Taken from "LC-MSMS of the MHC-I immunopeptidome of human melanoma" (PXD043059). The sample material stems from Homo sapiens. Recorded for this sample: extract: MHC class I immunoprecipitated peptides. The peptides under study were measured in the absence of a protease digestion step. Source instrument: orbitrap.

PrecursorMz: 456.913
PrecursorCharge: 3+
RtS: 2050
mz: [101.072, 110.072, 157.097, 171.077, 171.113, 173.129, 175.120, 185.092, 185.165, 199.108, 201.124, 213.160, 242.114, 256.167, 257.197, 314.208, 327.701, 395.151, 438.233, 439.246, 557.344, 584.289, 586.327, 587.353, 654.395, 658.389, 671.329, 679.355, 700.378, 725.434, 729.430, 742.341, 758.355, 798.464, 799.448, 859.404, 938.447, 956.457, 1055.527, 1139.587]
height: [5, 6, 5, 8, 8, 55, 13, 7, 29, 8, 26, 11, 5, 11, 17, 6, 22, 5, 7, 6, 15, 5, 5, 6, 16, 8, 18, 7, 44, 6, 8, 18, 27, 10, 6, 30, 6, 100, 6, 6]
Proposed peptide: TVIVPTSSSGQHR
Chance of being right: 99%
Mods: none | Chemical formula: C57H97N19O20 | Share of listed intensity explained: 59% | Backbone bonds with an ion: 8 of 12 | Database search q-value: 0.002 | Protein match: Centriolar satellite-associated tubulin polyglutamylase complex regulator 1 (CSTPP1, Q9H6J7) | Position in protein: 171-183 | Taxon: Homo sapiens | Order not shown by the fragments: T1-V2, S9-H12
Annotated peaks:
mz,ion
101.072,imm Q
110.072,imm H
171.113,internal PT-CO
173.129,a2+
175.120,y1+
185.165,internal VI-CO
199.108,internal PT
201.124,b2+
213.160,internal VI
314.208,b3+
584.289,y5+
671.329,y6+
758.355,y7+
859.404,y8+
938.447,y9-H2O+
956.457,y9+
1055.527,y10+